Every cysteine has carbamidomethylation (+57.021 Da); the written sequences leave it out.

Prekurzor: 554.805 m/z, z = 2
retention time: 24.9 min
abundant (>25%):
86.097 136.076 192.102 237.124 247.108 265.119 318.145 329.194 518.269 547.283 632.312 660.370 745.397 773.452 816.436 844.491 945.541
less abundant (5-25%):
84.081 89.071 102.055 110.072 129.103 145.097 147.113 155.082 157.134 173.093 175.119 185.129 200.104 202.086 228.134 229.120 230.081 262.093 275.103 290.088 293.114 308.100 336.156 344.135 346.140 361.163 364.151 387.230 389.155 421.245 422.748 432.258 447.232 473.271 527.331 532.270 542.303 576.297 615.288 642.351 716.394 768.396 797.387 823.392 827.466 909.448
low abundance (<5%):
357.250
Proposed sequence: YTALLDREK - almost certain
Modified residues: none; Chemical formula: C49H81N13O16; Monoisotopic mass: 1107.5924 Da; Cleavages seen: 7 of 8; Neutral mass: 1107.595 Da; Stretches of unproven order: R7-E8
Labelled peaks:
84.081,immonium K-NH3
86.097,immonium L/I
102.055,immonium E
129.103,y1-H2O+
136.076,immonium Y
145.097,internal TA-CO
147.113,y1+
155.082,internal TA-H2O
157.134,internal AL-CO
173.093,internal TA
185.129,internal AL
229.120,internal LD
237.124,a2+
247.108,b2-H2O+
265.119,b2+
318.145,b3-H2O+
336.156,b3+
387.230,y6++
422.748,y7++
432.258,y3+
473.271,y8++
547.283,y4+
660.370,y5+
773.452,y6+
827.466,y7-NH3+
844.491,y7+
945.541,y8+
Likely co-fragmented peptide: EYAINASNAR (2+), giving y1+ 175.119, b2+ 293.114, b3+ 364.151, y4+ 447.232, y5+ 518.269, y6+ 632.312, y7+ 745.397, y8+ 816.436

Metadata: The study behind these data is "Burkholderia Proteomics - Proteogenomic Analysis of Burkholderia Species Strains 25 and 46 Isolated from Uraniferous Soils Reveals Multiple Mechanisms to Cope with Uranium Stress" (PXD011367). Derived from Burkholderia sp. H5.7(2011). The sample: strain: SRS-46; genome: SAMN08567954; material: cells; treatment: untreated (no uranium); dose: 0 µM uranium; time: 1 day; medium: 4 M medium with 0.04% yeast extract. Proteins were cut into peptides with trypsin. The mass spectrometer was Q Exactive.